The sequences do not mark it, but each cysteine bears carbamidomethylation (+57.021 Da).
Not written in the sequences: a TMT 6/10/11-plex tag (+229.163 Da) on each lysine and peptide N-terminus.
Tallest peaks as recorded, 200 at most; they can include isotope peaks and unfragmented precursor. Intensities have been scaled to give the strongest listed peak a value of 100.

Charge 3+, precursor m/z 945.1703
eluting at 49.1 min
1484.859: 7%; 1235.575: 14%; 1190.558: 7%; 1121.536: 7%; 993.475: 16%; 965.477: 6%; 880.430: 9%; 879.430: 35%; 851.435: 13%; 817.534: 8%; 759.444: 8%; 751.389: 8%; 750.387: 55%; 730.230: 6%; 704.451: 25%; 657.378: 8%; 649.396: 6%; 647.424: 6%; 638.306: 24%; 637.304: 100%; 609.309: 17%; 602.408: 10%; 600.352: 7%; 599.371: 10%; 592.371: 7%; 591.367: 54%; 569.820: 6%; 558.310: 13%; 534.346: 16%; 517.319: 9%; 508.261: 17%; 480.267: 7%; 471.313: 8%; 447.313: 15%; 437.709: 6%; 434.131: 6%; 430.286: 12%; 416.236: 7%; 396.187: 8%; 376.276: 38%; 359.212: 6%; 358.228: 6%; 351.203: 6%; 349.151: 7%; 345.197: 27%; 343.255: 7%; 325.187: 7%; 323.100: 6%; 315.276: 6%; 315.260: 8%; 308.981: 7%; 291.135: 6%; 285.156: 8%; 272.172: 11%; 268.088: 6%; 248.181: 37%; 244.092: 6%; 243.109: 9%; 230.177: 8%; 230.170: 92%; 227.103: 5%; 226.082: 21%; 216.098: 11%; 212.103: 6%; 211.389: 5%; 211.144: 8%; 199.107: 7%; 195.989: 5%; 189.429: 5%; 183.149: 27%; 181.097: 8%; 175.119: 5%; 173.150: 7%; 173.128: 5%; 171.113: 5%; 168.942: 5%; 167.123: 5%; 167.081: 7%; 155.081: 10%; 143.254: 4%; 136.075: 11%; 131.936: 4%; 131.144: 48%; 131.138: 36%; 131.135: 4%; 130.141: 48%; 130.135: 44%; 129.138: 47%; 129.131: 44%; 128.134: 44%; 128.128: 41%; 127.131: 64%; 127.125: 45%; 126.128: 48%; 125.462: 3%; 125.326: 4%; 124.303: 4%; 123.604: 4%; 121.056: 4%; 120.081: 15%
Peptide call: DYEIENQNPLASPTNTLLGSAK, firm
Precursor mass error: -0.7 ppm; Explained intensity: 78%; Protein match: Nuclear FMR1 interacting protein 2 (Nufip2, D3ZC82); Neutral mass: 2832.489 Da; Residues the ladder does not order: P9-T16
Fragment annotation: 126.128 reporter, 127.125 reporter, 127.131 reporter, 128.128 reporter, 128.134 reporter, 129.131 reporter, 129.138 reporter, 130.135 reporter, 130.141 reporter, 131.135 reporter, 131.138 reporter, 131.144 reporter, 136.075 immonium Y, 171.113 int. LG, 181.097 int. PT-18, 183.149 int. PL-28, 199.107 int. PT, 211.144 int. PL, 212.103 int. NP, 216.098 int. TN, 226.082 int. EN-18, 230.170 intact tag, 243.109 int. NQ, 244.092 int. EN, 325.187 int. NPL, 345.197 b1, 376.276 y1, 430.286 y2-17, 447.313 y2, 480.267 a2, 508.261 b2, 517.319 y3-17, 534.346 y3, 591.367 y4, 592.371 y4 13C, 609.309 a3, 637.304 b3, 638.306 b3 13C, 704.451 y5, 750.387 b4, 751.389 b4 13C, 817.534 y6, 851.435 a5, 879.430 b5, 880.430 b5 13C, 965.477 a6, 993.475 b6, 1121.536 b7, 1235.575 b8, 1484.859 y13-17

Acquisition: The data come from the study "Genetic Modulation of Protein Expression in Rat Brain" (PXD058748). Sampled organism(s): Rattus norvegicus. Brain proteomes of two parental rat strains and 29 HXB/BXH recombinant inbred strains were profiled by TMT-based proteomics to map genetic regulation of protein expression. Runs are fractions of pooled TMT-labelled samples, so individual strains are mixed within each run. Recorded for this sample: material: whole brain. Proteolysis was carried out with trypsin. The measurements used Orbitrap Fusion as the mass spectrometer and HCD for fragmentation.